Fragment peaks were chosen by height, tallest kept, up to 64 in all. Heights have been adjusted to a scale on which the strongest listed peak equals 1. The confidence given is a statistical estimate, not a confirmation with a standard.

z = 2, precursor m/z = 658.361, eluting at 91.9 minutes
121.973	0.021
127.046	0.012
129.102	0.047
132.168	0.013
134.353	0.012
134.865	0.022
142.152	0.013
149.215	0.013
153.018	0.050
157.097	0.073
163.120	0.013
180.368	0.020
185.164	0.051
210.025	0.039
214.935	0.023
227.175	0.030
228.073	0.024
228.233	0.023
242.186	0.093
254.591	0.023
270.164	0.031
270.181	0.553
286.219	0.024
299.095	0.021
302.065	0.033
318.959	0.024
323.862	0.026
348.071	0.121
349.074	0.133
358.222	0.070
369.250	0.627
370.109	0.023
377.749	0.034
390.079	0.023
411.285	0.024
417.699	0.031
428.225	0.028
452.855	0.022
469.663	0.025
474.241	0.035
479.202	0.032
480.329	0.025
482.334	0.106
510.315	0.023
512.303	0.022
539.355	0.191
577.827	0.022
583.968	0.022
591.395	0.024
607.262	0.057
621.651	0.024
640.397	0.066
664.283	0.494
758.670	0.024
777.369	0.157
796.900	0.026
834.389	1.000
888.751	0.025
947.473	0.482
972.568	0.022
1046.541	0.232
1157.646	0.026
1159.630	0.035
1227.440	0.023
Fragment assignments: y4 (479.202); y5 +Q (607.262); y6 +G (664.283); y7 +L (777.369); y8 +G (834.389); y8++ (417.699); y9 +I (947.473); y9++ (474.241); y10 +V (1046.541); y11 +I (1159.630); b1 +[Carbamyl]-L (157.097); b2 +I (270.181); b3 +V (369.250); b4 +I (482.334); b5 +G (539.355); a1 (129.102); a2 (242.186)
Best hit: [Carbamyl]-LIVIGLGQC[Carbamidomethyl]GSR (prob. 0.90)
Explained intensity: 75%; Bond coverage: 8 of 11; Species: Dehalococcoides mccartyi; Neutral mass: 1314.707 Da

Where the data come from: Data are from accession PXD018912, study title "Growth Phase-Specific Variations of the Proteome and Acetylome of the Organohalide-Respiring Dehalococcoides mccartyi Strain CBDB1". The origin of the sample is Dehalococcoides mccartyi CBDB1. Sample conditions: strain: CBDB1; material: cells; medium: carbonate-buffered synthetic medium with acetate, hydrogen and 1,2,3-trichlorobenzene. The sample was digested using trypsin.